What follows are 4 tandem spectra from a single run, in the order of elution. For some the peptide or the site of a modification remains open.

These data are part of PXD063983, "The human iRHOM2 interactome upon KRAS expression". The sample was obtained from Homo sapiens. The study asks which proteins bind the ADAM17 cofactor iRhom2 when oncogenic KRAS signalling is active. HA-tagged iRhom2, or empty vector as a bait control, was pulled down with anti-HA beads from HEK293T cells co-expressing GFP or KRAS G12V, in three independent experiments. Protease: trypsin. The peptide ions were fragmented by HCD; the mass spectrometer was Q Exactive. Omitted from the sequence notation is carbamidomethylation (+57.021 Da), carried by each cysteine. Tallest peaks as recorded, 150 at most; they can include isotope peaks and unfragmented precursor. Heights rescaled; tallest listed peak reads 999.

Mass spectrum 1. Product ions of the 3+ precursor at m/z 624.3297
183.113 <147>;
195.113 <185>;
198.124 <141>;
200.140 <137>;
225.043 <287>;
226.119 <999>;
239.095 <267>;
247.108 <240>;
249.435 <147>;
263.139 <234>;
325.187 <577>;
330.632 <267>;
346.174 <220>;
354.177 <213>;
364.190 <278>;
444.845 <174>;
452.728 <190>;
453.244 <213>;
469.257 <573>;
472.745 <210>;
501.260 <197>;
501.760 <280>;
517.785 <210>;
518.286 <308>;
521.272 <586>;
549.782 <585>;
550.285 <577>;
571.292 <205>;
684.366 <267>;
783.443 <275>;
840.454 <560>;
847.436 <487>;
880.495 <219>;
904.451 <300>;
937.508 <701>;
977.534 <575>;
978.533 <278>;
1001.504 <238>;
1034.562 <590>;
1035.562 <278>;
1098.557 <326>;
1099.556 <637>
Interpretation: not identified

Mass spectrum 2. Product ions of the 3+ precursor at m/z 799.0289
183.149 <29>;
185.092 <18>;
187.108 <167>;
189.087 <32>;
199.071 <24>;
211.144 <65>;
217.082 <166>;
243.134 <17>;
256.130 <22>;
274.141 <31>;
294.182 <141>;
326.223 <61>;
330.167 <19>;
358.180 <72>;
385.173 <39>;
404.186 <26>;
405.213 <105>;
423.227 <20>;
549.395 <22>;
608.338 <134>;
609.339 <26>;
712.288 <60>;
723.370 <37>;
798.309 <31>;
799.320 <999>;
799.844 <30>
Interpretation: unassigned

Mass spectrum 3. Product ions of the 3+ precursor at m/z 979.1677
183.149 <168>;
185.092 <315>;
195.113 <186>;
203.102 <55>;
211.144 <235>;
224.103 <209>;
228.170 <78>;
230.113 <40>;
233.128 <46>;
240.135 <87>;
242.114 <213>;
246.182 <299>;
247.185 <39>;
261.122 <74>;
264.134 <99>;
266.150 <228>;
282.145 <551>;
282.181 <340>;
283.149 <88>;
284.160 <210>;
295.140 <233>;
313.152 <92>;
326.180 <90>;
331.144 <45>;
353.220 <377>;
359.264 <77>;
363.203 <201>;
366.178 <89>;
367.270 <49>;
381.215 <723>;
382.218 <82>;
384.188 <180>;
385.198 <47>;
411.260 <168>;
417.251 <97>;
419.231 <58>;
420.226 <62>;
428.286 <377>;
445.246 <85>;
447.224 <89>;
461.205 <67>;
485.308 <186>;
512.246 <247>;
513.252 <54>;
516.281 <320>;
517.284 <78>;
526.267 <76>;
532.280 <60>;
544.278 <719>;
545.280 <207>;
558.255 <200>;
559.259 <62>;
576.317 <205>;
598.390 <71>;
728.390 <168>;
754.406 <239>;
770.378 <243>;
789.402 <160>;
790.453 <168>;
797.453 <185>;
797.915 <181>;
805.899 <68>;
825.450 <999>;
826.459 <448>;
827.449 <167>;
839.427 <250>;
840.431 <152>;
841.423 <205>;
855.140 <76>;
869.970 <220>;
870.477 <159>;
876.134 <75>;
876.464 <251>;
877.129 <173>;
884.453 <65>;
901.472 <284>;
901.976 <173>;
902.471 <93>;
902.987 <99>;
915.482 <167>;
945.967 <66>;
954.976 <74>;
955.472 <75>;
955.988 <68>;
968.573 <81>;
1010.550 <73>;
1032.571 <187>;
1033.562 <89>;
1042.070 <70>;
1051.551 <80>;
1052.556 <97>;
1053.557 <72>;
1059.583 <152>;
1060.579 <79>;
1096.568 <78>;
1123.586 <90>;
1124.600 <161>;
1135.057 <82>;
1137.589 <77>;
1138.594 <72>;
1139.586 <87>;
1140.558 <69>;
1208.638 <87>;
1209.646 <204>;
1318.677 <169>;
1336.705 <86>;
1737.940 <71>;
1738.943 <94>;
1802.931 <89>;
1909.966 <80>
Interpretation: not identified

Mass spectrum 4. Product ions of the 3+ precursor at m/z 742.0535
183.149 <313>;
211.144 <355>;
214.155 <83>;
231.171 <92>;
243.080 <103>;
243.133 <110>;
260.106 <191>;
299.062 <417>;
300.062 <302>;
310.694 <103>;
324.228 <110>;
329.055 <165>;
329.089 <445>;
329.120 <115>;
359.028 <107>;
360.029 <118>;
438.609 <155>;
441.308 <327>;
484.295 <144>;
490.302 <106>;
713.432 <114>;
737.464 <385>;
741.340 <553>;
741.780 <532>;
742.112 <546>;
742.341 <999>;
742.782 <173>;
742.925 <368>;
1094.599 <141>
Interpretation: unassigned